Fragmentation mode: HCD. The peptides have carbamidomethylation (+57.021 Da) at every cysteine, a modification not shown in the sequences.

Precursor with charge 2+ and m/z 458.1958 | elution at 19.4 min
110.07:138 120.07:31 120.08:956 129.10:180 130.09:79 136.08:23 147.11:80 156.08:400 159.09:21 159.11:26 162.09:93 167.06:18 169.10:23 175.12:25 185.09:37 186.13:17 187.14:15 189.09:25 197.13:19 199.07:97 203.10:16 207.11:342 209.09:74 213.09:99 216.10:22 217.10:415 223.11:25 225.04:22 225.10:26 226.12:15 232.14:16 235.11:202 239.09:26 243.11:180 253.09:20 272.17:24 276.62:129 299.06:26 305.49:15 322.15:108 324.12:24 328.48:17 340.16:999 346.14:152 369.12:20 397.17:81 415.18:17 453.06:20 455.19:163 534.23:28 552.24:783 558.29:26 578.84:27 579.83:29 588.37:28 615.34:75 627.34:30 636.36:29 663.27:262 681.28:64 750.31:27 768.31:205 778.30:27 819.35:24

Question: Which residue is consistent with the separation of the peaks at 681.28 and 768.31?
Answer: Difference 87.03, in line with serine (S) (residue mass 87.03).

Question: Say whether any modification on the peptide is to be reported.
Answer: Modifications to report: none.

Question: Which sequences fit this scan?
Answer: FSEPDPSH
Probability correct: 99%
Alternative assignments: none found

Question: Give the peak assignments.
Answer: 110.07 imm H | 120.08 imm F | 156.08 y1 | 185.09 PS internal | 207.11 a2 | 213.09 PD internal | 217.10 b2-H2O | 225.10 y2-H2O | 235.11 b2 | 243.11 y2 | 276.62 y5^2+ | 322.15 y3-H2O | 340.16 y3 | 346.14 b3-H2O | 397.17 PDPS internal | 455.19 y4 | 534.23 y5-H2O | 552.24 y5 | 663.27 y6-H2O | 681.28 y6 | 768.31 y7

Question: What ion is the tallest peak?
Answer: The identity of the m/z 340.16 peak is y3: the last 3 residues (PSH), charge 1+.

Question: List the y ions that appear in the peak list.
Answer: y1, y2, y3, y4, y5, y6 and y7.

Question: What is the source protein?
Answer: SPARC-related modular calcium-binding protein 1 (SMOC1, Q9H4F8), residues 350 to 357.